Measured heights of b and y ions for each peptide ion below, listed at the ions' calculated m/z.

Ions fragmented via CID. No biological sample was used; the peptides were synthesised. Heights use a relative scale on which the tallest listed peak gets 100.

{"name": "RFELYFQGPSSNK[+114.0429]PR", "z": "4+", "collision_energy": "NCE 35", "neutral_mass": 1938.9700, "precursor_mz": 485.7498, "data": [[175.119, 1, "y1"], [257.658, 2, "y3++"], [272.172, 6, "y2"], [273.655, 2, "b4++"], [314.680, 1, "y4++"], [319.502, 2, "y8+++"], [355.187, 14, "b5++"], [358.196, 2, "y5++"], [362.188, 11, "y9+++"], [411.211, 74, "y10+++"], [428.721, 56, "b6++"], [433.219, 9, "b3"], [450.238, 24, "y7++"], [465.565, 43, "y11+++"], [478.749, 64, "y8++"], [492.751, 5, "b7++"], [503.260, 3, "y12+++"], [514.310, 2, "y3"], [521.261, 17, "b8++"], [542.778, 57, "y9++"], [546.303, 47, "b4"], [556.943, 2, "b13+++"], [569.788, 1, "b9++"], [589.293, 3, "b14+++"], [595.297, 2, "y14+++"], [613.304, 2, "b10++"], [616.313, 100, "y10++"], [628.353, 4, "y4"], [656.820, 1, "b11++"], [697.844, 8, "y11++"], [709.367, 77, "b5"], [856.435, 5, "b6"], [883.436, 2, "b14++"]]}

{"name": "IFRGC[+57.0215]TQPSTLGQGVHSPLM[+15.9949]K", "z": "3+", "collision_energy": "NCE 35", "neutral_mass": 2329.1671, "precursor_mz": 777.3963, "data": [[294.148, 12, "y2"], [364.692, 12, "y6++"], [417.261, 6, "b3"], [442.737, 12, "y8++"], [504.285, 44, "y4"], [506.766, 6, "y9++"], [535.277, 19, "y10++"], [574.779, 12, "b10++"], [591.317, 62, "y5"], [631.322, 19, "b11++"], [634.313, 25, "b5"], [642.342, 12, "y12++"], [659.832, 12, "b12++"], [685.858, 12, "y13++"], [723.862, 38, "b13++"], [728.376, 62, "y6"], [734.385, 75, "y14++"], [735.361, 38, "b6"], [752.372, 25, "b14++"], [798.414, 6, "y15++"], [801.906, 6, "b15++"], [827.444, 12, "y7"], [848.938, 6, "y16++"], [863.419, 100, "b7"], [870.436, 94, "b16++"], [884.466, 38, "y8"], [913.952, 100, "b17++"], [928.953, 6, "y17++"], [957.464, 19, "y18++"], [960.472, 6, "b8"], [962.478, 12, "b18++"], [1012.524, 12, "y9"], [1019.020, 25, "b19++"], [1035.515, 6, "y19++"], [1047.504, 19, "b9"], [1069.546, 62, "y10"], [1092.538, 62, "b20++"], [1148.552, 19, "b10"], [1182.630, 12, "y11"], [1261.636, 12, "b11"], [1283.678, 6, "y12"], [1318.657, 12, "b12"], [1602.806, 6, "b15"]]}

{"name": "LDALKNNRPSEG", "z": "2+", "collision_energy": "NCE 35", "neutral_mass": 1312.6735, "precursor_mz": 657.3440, "data": [[229.118, 15, "b2"], [300.155, 32, "b3"], [385.214, 20, "b7++"], [387.180, 3, "y7++"], [389.167, 16, "y4"], [413.239, 13, "b4"], [451.228, 21, "y8++"], [463.264, 4, "b8++"], [507.770, 16, "y9++"], [511.791, 7, "b9++"], [541.334, 8, "b5"], [543.289, 100, "y10++"], [545.268, 20, "y5"], [555.307, 11, "b10++"], [600.802, 88, "y11++"], [619.828, 47, "b11++"], [769.420, 4, "b7"], [773.354, 85, "y7"], [901.449, 49, "y8"], [925.521, 24, "b8"], [1014.533, 7, "y9"], [1085.570, 3, "y10"]]}

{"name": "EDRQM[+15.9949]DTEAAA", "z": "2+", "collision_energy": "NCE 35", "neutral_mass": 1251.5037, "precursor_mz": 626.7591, "data": [[232.129, 1, "y3"], [511.198, 2, "b8++"], [529.237, 4, "b4"], [546.717, 31, "b9++"], [582.235, 100, "b10++"], [676.272, 1, "b5"], [791.299, 2, "b6"], [892.346, 2, "b7"], [1021.389, 5, "b8"], [1092.426, 6, "b9"]]}

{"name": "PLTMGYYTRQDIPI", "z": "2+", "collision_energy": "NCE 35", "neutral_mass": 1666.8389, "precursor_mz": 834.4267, "data": [[312.192, 2, "b3"], [342.239, 3, "y3"], [606.298, 2, "b10++"], [663.811, 50, "b11++"], [720.353, 57, "b12++"], [741.425, 4, "y6"], [768.879, 19, "b13++"], [785.900, 4, "y13++"], [826.380, 3, "b7"], [842.473, 3, "y7"], [927.428, 1, "b8"], [1005.536, 4, "y8"], [1083.529, 4, "b9"], [1168.600, 1, "y9"], [1211.588, 2, "b10"], [1225.621, 3, "y10"], [1326.615, 7, "b11"], [1356.662, 1, "y11"], [1439.699, 100, "b12"], [1457.709, 1, "y12"]]}

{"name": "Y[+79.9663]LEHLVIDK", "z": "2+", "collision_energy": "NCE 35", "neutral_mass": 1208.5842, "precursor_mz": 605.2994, "data": [[262.140, 44, "y2"], [312.115, 1, "b4++"], [357.121, 18, "b2"], [362.721, 5, "y6++"], [375.224, 49, "y3"], [418.191, 13, "b6++"], [427.243, 7, "y7++"], [474.292, 35, "y4"], [483.785, 13, "y8++"], [486.164, 3, "b3"], [532.247, 1, "b8++"], [587.376, 53, "y5"], [623.223, 22, "b4"], [724.435, 50, "y6"], [736.307, 34, "b5"], [835.375, 100, "b6"], [853.478, 41, "y7"], [948.459, 94, "b7"], [966.562, 3, "y8"], [1063.486, 75, "b8"]]}

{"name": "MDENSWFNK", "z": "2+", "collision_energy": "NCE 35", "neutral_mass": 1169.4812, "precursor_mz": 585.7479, "data": [[247.075, 33, "b2"], [261.156, 25, "y2"], [341.171, 1, "y5++"], [376.117, 19, "b3"], [398.193, 1, "y6++"], [408.224, 43, "y3"], [462.714, 6, "y7++"], [490.160, 16, "b4"], [520.228, 4, "y8++"], [577.192, 100, "b5"], [594.303, 27, "y4"], [681.336, 42, "y5"], [763.272, 16, "b6"], [795.378, 45, "y6"], [910.340, 12, "b7"], [924.421, 78, "y7"], [1024.383, 13, "b8"], [1039.448, 57, "y8"]]}

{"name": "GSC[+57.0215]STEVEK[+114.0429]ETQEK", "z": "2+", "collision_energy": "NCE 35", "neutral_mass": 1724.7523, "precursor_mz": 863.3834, "data": [[276.155, 6, "y2"], [305.091, 3, "b3"], [404.214, 8, "y3"], [493.171, 2, "b5"], [503.246, 1, "y7++"], [505.262, 38, "y4"], [546.735, 2, "b9++"], [552.780, 1, "y8++"], [617.302, 3, "y9++"], [622.214, 4, "b6"], [634.304, 43, "y5"], [667.825, 10, "y10++"], [711.341, 10, "y11++"], [721.282, 12, "b7"], [790.331, 4, "b13++"], [791.357, 32, "y12++"], [834.873, 17, "y13++"], [850.325, 11, "b8"], [876.442, 49, "y6"], [1005.485, 100, "y7"], [1092.463, 24, "b9"], [1104.553, 67, "y8"], [1221.505, 24, "b10"], [1233.596, 35, "y9"], [1322.553, 15, "b11"], [1334.643, 22, "y10"], [1421.675, 17, "y11"], [1450.611, 16, "b12"], [1579.654, 9, "b13"]]}

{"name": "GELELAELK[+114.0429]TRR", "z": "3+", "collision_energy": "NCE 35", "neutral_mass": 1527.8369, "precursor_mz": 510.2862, "data": [[187.071, 6, "b2"], [300.155, 3, "b3"], [394.248, 1, "y5++"], [429.198, 2, "b4"], [458.770, 4, "y6++"], [494.288, 10, "y7++"], [542.282, 1, "b5"], [550.830, 23, "y8++"], [615.352, 40, "y9++"], [671.894, 100, "y10++"]]}